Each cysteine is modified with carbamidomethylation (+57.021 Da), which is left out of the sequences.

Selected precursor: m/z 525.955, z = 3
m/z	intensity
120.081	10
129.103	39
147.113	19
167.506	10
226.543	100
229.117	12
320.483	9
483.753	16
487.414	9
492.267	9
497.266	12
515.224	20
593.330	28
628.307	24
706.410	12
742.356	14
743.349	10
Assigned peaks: 147.113 (y1), 593.330 (y5), 706.410 (y6), 515.224 (b4), 628.307 (b5), 742.356 (b6), 492.267 (b8++), 129.103 (y1-H2O), 483.753 (b8-NH3++), 229.117 (int VE), 120.081 (F immonium)
Potential peptides:
- DRNEINKIVEAFK: 0.99
Modified residues: none | Molecular formula: C69H114N20O22 | Theoretical neutral mass: 1574.8417 Da | Bonds covered: 6 of 12 | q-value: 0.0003 | Species: Fervidobacterium gondwanense | Observed mass: 1574.843 Da

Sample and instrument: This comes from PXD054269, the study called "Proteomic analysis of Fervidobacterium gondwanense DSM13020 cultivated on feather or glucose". organism=Fervidobacterium gondwanense DSM 13020. Experimental condition: strain: DSM 13020; genome: CP126501. Protease for the digest: trypsin. The measurements were made on Orbitrap Exploris 480.